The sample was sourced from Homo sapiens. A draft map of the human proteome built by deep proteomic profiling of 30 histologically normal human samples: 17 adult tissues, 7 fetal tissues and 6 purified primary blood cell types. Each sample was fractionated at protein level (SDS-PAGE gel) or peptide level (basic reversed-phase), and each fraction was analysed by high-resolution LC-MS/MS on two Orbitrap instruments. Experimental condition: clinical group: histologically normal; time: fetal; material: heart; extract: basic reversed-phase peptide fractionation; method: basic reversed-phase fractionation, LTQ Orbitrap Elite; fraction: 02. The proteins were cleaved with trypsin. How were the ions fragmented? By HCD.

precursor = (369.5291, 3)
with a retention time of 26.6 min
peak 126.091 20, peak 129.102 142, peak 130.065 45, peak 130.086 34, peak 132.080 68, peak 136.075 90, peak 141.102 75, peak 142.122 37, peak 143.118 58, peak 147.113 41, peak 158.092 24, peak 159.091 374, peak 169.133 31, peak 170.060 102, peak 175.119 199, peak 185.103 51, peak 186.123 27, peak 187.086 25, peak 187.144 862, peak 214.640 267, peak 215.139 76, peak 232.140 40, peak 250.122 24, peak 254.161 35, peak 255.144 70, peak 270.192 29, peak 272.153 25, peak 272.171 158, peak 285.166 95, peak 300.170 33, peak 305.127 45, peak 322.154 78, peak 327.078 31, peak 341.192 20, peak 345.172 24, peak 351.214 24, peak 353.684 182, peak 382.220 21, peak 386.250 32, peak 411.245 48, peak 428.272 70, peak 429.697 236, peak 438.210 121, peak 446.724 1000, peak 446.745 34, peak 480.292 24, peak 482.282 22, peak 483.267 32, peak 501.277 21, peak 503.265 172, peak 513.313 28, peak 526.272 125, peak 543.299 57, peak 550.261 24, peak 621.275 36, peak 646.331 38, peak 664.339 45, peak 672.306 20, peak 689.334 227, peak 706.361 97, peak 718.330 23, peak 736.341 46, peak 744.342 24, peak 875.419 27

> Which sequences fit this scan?
TLWYDRPR - firm, 99%

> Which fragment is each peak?
y6++ = 446.724; a2+ = 187.144; imm. W = 159.091; y3++ = 214.640; y5-NH3+ = 689.334; y1+ = 175.119; y5++ = 353.684; y7++ = 503.265; y2+ = 272.171; y4-NH3+ = 526.272; y6-NH3++ = 438.210; y5+ = 706.361; imm. Y = 136.075; b2+ = 215.139; y3+ = 428.272; y2-NH3+ = 255.144; y4+ = 543.299; y3-NH3+ = 411.245; int WYDR = 621.275; y2-H2O+ = 254.161; int LW = 300.170; y6-NH3+ = 875.419; y4++ = 272.153; y5-NH3++ = 345.172; y1-NH3+ = 158.092